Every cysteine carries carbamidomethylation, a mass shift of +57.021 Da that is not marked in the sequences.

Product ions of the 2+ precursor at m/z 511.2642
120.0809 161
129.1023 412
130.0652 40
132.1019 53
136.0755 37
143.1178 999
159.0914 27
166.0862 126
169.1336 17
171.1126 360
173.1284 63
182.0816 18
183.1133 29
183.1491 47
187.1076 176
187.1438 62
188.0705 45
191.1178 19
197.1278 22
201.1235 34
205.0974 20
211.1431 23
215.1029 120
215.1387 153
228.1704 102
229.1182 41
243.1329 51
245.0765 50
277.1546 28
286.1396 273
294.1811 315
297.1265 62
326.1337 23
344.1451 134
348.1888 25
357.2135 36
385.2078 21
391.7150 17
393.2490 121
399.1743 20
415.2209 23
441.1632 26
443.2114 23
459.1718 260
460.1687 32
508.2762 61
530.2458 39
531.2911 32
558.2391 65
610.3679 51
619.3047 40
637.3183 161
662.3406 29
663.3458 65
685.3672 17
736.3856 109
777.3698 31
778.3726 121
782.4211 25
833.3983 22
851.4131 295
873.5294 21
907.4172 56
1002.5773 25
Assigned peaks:
166.0862 y1+
294.1811 y2+
393.2490 y3+
508.2762 y4+
637.3183 y5+
736.3856 y6+
851.4131 y7+
171.1126 b2+
286.1396 b3+
385.2078 b4+
277.1546 y2-NH3+
619.3047 y5-H2O+
833.3983 y7-H2O+
143.1178 a2+
357.2135 a4+
187.1076 internal-DV-CO
201.1235 internal-LD-CO
215.1029 internal-DV
228.1704 internal-VK
229.1182 internal-LD
245.0765 internal-ED
326.1337 internal-DVE-H2O
344.1451 internal-DVE
443.2114 internal-VEDV
459.1718 internal-DVED
120.0809 imm. F
Candidates, best first:
1. GLDVEDVKF (confidence 0.99)
Modifications: none; Precursor mass error: +1.0 ppm; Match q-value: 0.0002; Order not shown by the fragments: G1-L2

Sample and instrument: Sampled organism(s): Homo sapiens. Anti-HA immunoprecipitation from HEK 293T cells; S-trap digestion with chymotrypsin, reduction and alkylation, Oasis HLB cleanup; nanoAcquity nanoLC on Q Exactive Plus, DDA Top10; Proteome Discoverer search for arginine methylation. Conditions of this sample: strain: HEK 293T; extract: chymotrypsin digest. Digestion of the proteins employed chymotrypsin. Dissociation method: HCD.